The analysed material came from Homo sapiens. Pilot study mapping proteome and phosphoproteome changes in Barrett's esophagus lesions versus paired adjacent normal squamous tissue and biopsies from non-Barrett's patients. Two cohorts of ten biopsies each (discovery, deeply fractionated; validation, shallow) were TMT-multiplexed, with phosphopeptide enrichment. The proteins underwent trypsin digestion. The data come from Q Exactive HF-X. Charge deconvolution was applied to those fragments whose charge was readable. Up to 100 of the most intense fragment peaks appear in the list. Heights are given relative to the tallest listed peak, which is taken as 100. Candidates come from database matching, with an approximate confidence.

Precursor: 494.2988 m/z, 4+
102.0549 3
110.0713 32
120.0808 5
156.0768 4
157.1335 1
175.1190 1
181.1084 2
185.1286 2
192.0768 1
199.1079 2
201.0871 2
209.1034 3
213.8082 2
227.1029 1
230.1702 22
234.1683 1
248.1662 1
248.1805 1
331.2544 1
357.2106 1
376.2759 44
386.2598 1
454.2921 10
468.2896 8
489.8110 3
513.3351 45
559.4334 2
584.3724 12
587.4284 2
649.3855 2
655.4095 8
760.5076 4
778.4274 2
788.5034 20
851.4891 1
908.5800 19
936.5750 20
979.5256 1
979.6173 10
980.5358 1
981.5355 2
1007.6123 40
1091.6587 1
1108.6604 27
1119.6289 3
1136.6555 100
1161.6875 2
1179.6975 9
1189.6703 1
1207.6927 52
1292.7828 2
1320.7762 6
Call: (tmt)-K(tmt)SNFAEALAAHK(tmt) (0.99)
PTMs: a TMT 6/10/11-plex tag on the N-terminus, a TMT 6/10/11-plex tag on K1 and a TMT 6/10/11-plex tag on K12
Formula: C81[13C]12H151N20[15N]3O23
Theoretical neutral mass: 1973.1667 Da
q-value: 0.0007
From protein: Protein disulfide-isomerase (P4HB, P07237)
Neutral mass: 1973.166 Da
Fragment ions:
y1 376.28
y2 513.34
y3 584.37
y4 655.41
b1 587.43
b3 788.50
b4++ 468.29
b7-NH3 1189.67
a1 559.43
a3 760.51
immonium E 102.05
immonium H 110.07
immonium F 120.08
cleaved tag 230.17